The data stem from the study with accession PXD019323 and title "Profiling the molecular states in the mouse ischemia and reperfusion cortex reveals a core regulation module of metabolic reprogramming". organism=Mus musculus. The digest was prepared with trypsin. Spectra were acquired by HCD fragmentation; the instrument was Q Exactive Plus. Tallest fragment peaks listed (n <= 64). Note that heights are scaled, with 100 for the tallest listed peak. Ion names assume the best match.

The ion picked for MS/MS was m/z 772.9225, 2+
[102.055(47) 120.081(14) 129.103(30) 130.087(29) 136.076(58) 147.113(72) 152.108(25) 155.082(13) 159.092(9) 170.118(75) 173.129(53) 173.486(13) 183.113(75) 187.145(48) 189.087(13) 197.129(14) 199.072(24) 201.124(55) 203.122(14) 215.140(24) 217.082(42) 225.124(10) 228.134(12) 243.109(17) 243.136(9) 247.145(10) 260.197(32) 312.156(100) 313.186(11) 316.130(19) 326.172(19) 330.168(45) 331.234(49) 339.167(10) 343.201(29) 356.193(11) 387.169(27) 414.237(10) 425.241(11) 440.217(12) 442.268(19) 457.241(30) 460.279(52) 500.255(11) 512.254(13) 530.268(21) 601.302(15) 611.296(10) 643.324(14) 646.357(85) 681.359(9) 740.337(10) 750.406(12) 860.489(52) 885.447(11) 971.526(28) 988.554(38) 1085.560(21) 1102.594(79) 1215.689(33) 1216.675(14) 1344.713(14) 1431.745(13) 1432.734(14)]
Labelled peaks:
y1	147.113
y2	260.197
y3	331.234
y4	460.279
y5	646.357
y6	860.489
y7	988.554
y8	1102.594
y9	1215.689
y10	1344.713
y11	1431.745
b2	201.124
b3	330.168
b8	1085.560
b10(2+)	643.324
y1-H2O	129.103
y1-NH3	130.087
y4-H2O	442.268
y7-NH3	971.526
b2-H2O	183.113
b3-H2O	312.156
b4-H2O	425.241
a2	173.129
int SE-CO	189.087
int SE-H2O	199.072
int EL-CO	215.140
int SE	217.082
int EL-H2O	225.124
int LN	228.134
int NQ	243.109
int EL	243.136
int WE	316.130
int QK[hydroxyisobutyryl]	343.201
int LNQ	356.193
int WEA	387.169
int NQK[hydroxyisobutyryl]	457.241
int K[hydroxyisobutyryl]WEA	601.302
imm E	102.055
imm W	159.092
Best hit: LSELNQK[hydroxyisobutyryl]WEALK
Estimated probability: 0.90
Modifications: hydroxyisobutyrylation on K7; Precursor error: +3.8 ppm; Share of listed intensity explained: 74%; Backbone bonds with an ion: 11 of 11; Organism: Mus musculus; Precursor neutral mass: 1543.830 Da; Order not fixed by the main ion series: none